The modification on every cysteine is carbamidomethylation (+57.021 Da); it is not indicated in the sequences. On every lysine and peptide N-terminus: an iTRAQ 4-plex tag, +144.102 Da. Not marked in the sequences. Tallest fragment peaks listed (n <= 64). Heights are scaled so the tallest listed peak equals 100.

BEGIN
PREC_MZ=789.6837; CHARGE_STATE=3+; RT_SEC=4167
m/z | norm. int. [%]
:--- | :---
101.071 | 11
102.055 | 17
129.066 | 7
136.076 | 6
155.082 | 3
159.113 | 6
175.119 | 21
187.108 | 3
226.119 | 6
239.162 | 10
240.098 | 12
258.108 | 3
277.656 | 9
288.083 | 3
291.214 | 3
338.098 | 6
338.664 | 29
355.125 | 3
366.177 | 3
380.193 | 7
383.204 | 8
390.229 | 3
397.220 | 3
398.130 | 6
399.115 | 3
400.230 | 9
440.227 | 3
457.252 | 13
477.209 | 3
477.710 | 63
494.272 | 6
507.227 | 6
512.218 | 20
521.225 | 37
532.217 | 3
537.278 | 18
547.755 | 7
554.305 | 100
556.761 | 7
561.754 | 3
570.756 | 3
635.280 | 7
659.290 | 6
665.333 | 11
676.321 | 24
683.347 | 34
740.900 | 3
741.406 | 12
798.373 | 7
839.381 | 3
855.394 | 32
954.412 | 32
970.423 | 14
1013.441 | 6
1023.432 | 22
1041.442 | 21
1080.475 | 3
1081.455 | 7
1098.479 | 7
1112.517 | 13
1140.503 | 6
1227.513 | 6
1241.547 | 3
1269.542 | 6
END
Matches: {"MREDYDSVEQDGDEPGPQR": "99%"}
Mods: only the fixed ones | Formula: C93[13C]3H147N28[15N]O39S | Calculated mass: 2366.0203 Da | Precursor error: +3.8 ppm | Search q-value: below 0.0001 | Protein match: RNA-binding protein 8A (Rbm8a, Q9CWZ3) | Position in protein: 50-68 | Organism: Mus musculus | Precursor neutral mass: 2366.029 Da
What each peak is:
  175.119 y1 +R
  400.230 y3 +PQ
  457.252 y4 +G
  554.305 y5 +P
  277.656 y5++
  683.347 y6 +E
  798.373 y7 +D
  855.394 y8 +G
  970.423 y9 +D
  1098.479 y10 +Q
  1227.513 y11 +E
  676.321 b4
  338.664 b4++
  839.381 b5 +Y
  954.412 b6 +D
  477.710 b6++
  1041.442 b7 +S
  521.225 b7++
  1140.503 b8 +V
  570.756 b8++
  1269.542 b9 +E
  635.280 b9++
  383.204 y3-NH3
  440.227 y4-NH3
  537.278 y5-NH3
  665.333 y6-H2O
  1080.475 y10-H2O
  1081.455 y10-NH3
  659.290 b4-NH3
  1023.432 b7-H2O
  512.218 b7-H2O++
  561.754 b8-H2O++
  1013.441 a7
  1112.517 a8
  155.082 int. PG
  159.113 int. SV-CO
  187.108 int. SV
  226.119 int. PQ
  240.098 int. EQ-H2O
  258.108 int. EQ
  288.083 int. DGD
  380.193 int. PGPQ
  101.071 immonium Q
  102.055 immonium E
  136.076 immonium Y

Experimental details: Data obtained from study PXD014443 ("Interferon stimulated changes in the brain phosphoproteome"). The sample was prepared from Mus musculus. Recorded for this sample: material: primary astrocytes; extract: singly phosphorylated peptides; fraction: 2. Enzyme used for proteolysis: trypsin. Analysis was carried out on Q Exactive.